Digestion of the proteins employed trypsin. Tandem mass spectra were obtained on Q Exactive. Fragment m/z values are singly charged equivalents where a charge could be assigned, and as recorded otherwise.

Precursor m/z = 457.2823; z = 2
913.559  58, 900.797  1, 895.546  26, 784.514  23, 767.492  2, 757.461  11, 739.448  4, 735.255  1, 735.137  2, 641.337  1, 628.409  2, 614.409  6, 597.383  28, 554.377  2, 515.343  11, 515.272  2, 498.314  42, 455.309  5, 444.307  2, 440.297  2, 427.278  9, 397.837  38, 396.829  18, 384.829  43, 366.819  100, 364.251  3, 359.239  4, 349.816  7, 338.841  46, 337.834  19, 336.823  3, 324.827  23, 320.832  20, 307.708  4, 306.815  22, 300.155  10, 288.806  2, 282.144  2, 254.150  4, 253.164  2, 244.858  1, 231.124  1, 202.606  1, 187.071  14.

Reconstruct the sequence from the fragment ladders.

Taking the precursor at m/z 457.2823 with its charge of 2+, we get a neutral mass of 912.550 Da.

Series: y; read from: C-terminus; start: water plus a proton (19.018):
y? 444.307: +425.289 = residues not identified by this step
y? 515.343: +71.036 = A
y? 614.409: +99.066 = V
y? 784.514: +170.105 = a gap (could be A + V, or G + L/I, in either order)
Remaining mass between the last y ion and MH+: 129.04 = E

From the N-terminus, the b series, with one proton (1.007) as its origin:
b? 187.071: +186.064 = a gap (could be W, or A + D, or E + G, in either order)
b? 300.155: +113.084 = L/I
b? 739.448: +439.293 = residues not identified by this step
How far from the last b ion to MH+ minus water? 156.10 = R

b 187.071 plus y 784.514 differs from the neutral mass plus two protons by 57.02 = G
b 739.448 plus y 444.307 differs from the neutral mass plus two protons by 269.19 = a gap (could be L/I + R, in either order)

Reading, N- to C-terminus: EGLVA[269.19]R (unresolved stretches are given as masses). Each L may be isoleucine.

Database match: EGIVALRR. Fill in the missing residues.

LR weighs 269.185, for the gap of 269.19.
Whole peptide: calculated 912.550 Da, measured 912.550.

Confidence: 0.99
Interpreted peaks: y3 at 444.307 | y4 at 515.343 | y5 at 614.409 | y5(2+) at 307.708 | y6(2+) at 364.251 | y7 at 784.514 | b2 at 187.071 | b3 at 300.155 | b7 at 739.448 | y3-NH3 at 427.278 | y4-NH3 at 498.314 | y5-NH3 at 597.383 | y7-NH3 at 767.492 | b3-H2O at 282.144 | precursor at 913.559 | int(VALR) at 440.297